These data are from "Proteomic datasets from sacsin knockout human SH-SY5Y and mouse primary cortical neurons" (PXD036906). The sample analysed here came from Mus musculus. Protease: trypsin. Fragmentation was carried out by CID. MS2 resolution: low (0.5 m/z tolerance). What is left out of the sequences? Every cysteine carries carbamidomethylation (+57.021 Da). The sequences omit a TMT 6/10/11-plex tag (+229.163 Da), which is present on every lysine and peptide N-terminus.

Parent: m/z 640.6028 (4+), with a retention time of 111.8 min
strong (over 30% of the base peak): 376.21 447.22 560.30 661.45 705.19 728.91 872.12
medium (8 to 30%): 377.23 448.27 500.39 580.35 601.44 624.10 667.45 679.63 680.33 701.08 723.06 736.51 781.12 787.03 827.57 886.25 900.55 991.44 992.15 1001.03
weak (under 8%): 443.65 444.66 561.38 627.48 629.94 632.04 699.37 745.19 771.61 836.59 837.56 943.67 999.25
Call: SDAGYYICQALTVAGSILAK
Estimated confidence: highly likely
Modified residues: only the fixed ones; Chemical formula: C109[13C]8H189N25[15N]2O34S; Calculated mass: 2558.3820 Da; Matched intensity: 53%; Backbone bonds with an ion: 12 of 19; Source protein: Roundabout homolog 2 (Robo2, Q7TPD3); Species: Mus musculus; Observed mass: 2558.382 Da; Stretches of unproven order: S1-Y6, Q9-A10, S16-I17
Peaks accounted for: y1 (376.21); y1 M+1 (377.23); b6^2+ (443.65); y7^2+ (444.66); y2 (447.22); y2 M+1 (448.27); b7^2+ (500.39); y3 (560.30); y3 M+1 (561.38); b8^2+ (580.35); y10^2+ (601.44); b10^2+ (679.63); y12^2+ (701.08); b11^2+ (736.51); y13^2+ (781.12); b12^2+ (787.03); b13-H2O^2+ (827.57); b13^2+ (836.59); b14^2+ (872.12); b6 (886.25); b15^2+ (900.55); b17-H2O^2+ or y16-H2O^2+ (991.44)